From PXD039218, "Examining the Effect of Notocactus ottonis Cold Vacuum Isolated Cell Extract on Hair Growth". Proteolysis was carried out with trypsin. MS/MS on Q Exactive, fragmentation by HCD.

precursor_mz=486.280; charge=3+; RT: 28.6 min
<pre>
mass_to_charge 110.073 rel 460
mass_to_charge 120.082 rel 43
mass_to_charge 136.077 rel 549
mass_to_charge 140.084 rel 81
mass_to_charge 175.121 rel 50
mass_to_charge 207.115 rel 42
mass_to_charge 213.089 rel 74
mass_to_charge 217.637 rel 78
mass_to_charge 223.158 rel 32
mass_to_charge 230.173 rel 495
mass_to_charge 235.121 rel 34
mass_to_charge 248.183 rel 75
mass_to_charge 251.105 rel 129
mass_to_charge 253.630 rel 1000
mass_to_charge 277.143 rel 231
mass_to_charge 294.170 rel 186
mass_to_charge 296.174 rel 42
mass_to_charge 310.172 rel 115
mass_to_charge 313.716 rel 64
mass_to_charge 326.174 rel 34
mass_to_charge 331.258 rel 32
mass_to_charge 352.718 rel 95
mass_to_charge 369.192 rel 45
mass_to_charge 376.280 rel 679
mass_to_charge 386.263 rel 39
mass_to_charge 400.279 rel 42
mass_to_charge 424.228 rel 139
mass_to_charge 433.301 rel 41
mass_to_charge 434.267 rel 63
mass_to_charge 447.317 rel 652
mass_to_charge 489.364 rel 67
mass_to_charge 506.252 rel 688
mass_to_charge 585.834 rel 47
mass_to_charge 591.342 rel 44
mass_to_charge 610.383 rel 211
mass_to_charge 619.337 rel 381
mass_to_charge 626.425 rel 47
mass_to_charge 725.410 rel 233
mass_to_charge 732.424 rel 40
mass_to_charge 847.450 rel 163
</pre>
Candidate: HRPDLIDYAK[TMT6plex] 0.99
PTMs: a TMT 6/10/11-plex tag on K10 | Chemical formula: C63[13C]4H106N17[15N]O18 | Theoretical neutral mass: 1455.8037 Da | Share of listed intensity explained: 85% | Bonds covered: 7 of 9 | Protein match: Alpha-actinin-3 (Actn3, O88990) | Neutral mass: 1455.818 Da
Fragment matches:
- 110.073: imm(H)
- 136.077: imm(Y)
- 213.089: internal-PD
- 230.173: tag ion
- 253.630: b4^2+
- 277.143: b2-NH3
- 294.170: b2
- 310.172: b5^2+
- 326.174: internal-PDL
- 369.192: internal-RPD
- 376.280: y1
- 424.228: b7^2+
- 447.317: y2
- 506.252: b4
- 591.342: a5
- 610.383: y3
- 619.337: b5
- 725.410: y4
- 732.424: b6
- 847.450: b7